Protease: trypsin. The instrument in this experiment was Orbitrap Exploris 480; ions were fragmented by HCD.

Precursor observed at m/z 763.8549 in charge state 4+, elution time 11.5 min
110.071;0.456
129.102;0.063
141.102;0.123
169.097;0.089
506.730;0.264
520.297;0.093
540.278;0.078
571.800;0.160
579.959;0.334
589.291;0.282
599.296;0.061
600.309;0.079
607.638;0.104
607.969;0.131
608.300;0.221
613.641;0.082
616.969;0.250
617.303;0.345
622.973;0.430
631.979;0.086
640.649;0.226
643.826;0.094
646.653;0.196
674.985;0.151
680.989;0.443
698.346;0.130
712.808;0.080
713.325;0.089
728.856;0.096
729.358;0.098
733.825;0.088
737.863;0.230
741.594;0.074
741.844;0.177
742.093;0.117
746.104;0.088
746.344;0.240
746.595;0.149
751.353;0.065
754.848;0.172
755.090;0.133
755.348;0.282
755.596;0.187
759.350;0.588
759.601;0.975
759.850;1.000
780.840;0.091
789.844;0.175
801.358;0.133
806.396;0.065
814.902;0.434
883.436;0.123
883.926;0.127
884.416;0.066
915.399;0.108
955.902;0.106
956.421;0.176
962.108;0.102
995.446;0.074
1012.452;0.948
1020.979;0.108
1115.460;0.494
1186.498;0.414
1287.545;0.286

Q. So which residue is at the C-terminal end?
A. R, arginine.

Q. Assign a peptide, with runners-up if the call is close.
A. APKLRKCQNCGSSTPGHTACPNCGTYTTR (0.99)

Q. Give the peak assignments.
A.
y4: 540.278
y6: 698.346
y7: 801.358
y8: 915.399
y9: 1012.452
y9^2: 506.730
y10: 1115.460
y11: 1186.498
y12: 1287.545
y13^2: 712.808
y15^2: 789.844
y19^2: 955.902
y27^3: 962.108
b2: 169.097
b9^2: 520.297
b10^2: 571.800
b11^2: 600.309
b12^2: 643.826
b14^2: 737.863
b16^2: 814.902
b17^2: 883.436
b17^3: 589.291
b18^3: 622.973
b19^3: 646.653
b20^2: 1020.979
b20^3: 680.989
b22^3: 751.353
y15-18^2: 780.840
b14-18^2: 728.856
b14-17^2: 729.358
b16-17^2: 806.396
a2: 141.102
precursor-18^4: 759.350
precursor-17^4: 759.601
immonium H: 110.071
precursor-17^4 13C: 759.850

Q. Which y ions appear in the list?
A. y4, y6, y7, y8, y9, y10, y11, y12, y13, y15, y19 and y27.

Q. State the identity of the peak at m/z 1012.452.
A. The ion y9 gives the peak at m/z 1012.452; it corresponds to the last 9 residues (PNCGTYTTR), charge 1+.

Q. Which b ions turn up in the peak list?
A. b2, b9, b10, b11, b12, b14, b16, b17, b18, b19, b20 and b22.